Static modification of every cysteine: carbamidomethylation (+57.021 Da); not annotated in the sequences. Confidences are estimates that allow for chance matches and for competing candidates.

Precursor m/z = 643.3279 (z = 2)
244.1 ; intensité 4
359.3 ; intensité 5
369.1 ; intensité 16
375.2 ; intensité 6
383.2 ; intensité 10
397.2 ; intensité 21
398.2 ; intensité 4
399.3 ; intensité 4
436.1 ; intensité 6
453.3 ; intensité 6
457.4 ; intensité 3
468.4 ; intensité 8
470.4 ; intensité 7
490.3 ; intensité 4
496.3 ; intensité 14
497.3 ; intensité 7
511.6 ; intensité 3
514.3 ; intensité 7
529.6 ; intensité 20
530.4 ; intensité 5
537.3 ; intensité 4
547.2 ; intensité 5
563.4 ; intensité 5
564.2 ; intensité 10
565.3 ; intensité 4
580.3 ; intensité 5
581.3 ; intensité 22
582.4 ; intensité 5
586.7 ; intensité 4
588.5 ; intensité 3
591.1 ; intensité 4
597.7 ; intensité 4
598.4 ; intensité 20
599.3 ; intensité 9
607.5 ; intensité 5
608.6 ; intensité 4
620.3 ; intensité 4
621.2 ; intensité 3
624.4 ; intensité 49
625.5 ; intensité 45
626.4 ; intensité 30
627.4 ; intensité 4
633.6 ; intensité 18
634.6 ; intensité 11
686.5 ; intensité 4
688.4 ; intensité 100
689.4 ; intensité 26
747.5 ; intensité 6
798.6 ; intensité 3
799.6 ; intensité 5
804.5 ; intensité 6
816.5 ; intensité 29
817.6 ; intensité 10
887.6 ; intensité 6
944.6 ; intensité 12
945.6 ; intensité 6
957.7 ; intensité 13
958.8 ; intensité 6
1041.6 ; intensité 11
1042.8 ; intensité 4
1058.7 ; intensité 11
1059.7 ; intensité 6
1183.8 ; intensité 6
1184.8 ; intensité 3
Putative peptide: LNNGAQPTDTVR
How sure: very strong
PTMs: none; Calculated monoisotopic mass: 1284.6422 Da; Matched intensity: 44%; Bond coverage: 7 of 11; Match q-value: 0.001; Protein: Small ribosomal subunit protein bS16 (rpsP, P62233); Residues: 57-68; Observed mass: 1284.641 Da; Cleavage: one end was not made by the enzyme; Residues the ladder does not order: L1-N2, P7-T8, T10-R12
Marked peaks: {"y3": 375.2, "b4": 399.3, "b5-NH3": 453.3, "b5": 470.4, "y4": 490.3, "b6-H2O": 580.3, "b6-NH3": 581.3, "b6-NH3 iso1": 582.4, "b6": 598.4, "b6 iso1": 599.3, "y6": 688.4, "y6 iso1": 689.4, "y7-H2O": 798.6, "y7": 816.5, "y7 iso1": 817.6, "y8": 887.6, "y9": 944.6, "y9 iso1": 945.6, "y10-NH3": 1041.6, "y10-NH3 iso1": 1042.8, "y10": 1058.7, "y10 iso1": 1059.7}

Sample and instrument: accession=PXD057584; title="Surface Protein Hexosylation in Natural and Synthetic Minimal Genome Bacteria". Species listed for the study: Mycoplasmoides genitalium G37 and Mycoplasma mycoides subsp. capri str. GM12. Stationary-phase cells grown in SP4 with maltose, PBS-washed, osmotically lysed, membranes pelleted at 36,000 x g; Rapigest, reduction/alkylation, trypsin/Lys-C digest, C18 cleanup; nanoLC C18 on Orbitrap Velos Pro, top-18 CID DDA. Sample conditions: strain: JCVI-Syn3A; material: membrane-enriched cell fraction; genotype: synthetic minimal genome; medium: SP4 medium with 3 mg/mL maltose; time: stationary phase; extract: trypsin/Lys-C digest, C18 cleanup. Cleaved with trypsin. Instrument of acquisition: LTQ Orbitrap Velos Pro. Expect fragment mass errors of up to 0.5 m/z.